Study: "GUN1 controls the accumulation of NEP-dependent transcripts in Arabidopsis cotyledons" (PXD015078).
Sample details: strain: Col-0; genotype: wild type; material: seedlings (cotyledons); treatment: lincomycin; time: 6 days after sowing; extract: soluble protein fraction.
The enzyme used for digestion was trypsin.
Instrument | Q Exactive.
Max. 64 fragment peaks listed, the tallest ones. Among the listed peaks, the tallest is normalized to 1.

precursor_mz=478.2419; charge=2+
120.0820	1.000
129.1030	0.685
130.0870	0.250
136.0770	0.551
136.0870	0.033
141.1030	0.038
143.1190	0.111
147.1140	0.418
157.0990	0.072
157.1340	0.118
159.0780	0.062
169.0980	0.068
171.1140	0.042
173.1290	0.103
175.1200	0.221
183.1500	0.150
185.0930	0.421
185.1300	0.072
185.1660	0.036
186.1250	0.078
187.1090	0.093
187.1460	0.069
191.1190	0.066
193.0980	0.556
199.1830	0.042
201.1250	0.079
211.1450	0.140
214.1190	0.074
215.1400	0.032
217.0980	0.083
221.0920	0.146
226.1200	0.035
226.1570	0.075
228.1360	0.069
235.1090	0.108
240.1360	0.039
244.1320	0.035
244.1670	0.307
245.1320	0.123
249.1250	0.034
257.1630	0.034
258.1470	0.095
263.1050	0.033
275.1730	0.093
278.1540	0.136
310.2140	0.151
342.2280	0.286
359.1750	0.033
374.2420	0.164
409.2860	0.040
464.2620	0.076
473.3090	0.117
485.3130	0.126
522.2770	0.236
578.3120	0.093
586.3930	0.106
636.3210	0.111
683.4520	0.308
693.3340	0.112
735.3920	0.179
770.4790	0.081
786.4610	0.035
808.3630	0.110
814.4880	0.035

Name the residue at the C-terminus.
K = lysine.

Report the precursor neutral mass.
Computed: 954.469 Da. Method: (m/z − 1.00728) × 2.

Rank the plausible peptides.
GYVNPFMK
Assignment confidence: 0.99

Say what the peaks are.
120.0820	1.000 F immonium
129.1030	0.685 y1-18
130.0870	0.250 y1-17
136.0770	0.551 Y immonium
136.0870	0.033 unknown
141.1030	0.038 unknown
143.1190	0.111 unknown
147.1140	0.418 y1
157.0990	0.072 unknown
157.1340	0.118 unknown
159.0780	0.062 unknown
169.0980	0.068 unknown
171.1140	0.042 unknown
173.1290	0.103 unknown
175.1200	0.221 unknown
183.1500	0.150 unknown
185.0930	0.421 unknown
185.1300	0.072 unknown
185.1660	0.036 unknown
186.1250	0.078 unknown
187.1090	0.093 unknown
187.1460	0.069 unknown
191.1190	0.066 unknown
193.0980	0.556 a2
199.1830	0.042 unknown
201.1250	0.079 unknown
211.1450	0.140 unknown
214.1190	0.074 unknown
215.1400	0.032 unknown
217.0980	0.083 unknown
221.0920	0.146 b2
226.1200	0.035 unknown
226.1570	0.075 unknown
228.1360	0.069 unknown
235.1090	0.108 unknown
240.1360	0.039 unknown
244.1320	0.035 unknown
244.1670	0.307 unknown
245.1320	0.123 unknown
249.1250	0.034 unknown
257.1630	0.034 unknown
258.1470	0.095 unknown
263.1050	0.033 unknown
275.1730	0.093 unknown
278.1540	0.136 y2
310.2140	0.151 unknown
342.2280	0.286 unknown
359.1750	0.033 internal NPF
374.2420	0.164 unknown
409.2860	0.040 unknown
464.2620	0.076 unknown
473.3090	0.117 unknown
485.3130	0.126 unknown
522.2770	0.236 y4
578.3120	0.093 unknown
586.3930	0.106 unknown
636.3210	0.111 y5
683.4520	0.308 unknown
693.3340	0.112 unknown
735.3920	0.179 y6
770.4790	0.081 unknown
786.4610	0.035 unknown
808.3630	0.110 unknown
814.4880	0.035 unknown

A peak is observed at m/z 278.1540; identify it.
The m/z 278.1540 peak is y2, meaning the last 2 residues (MK), charge 1+.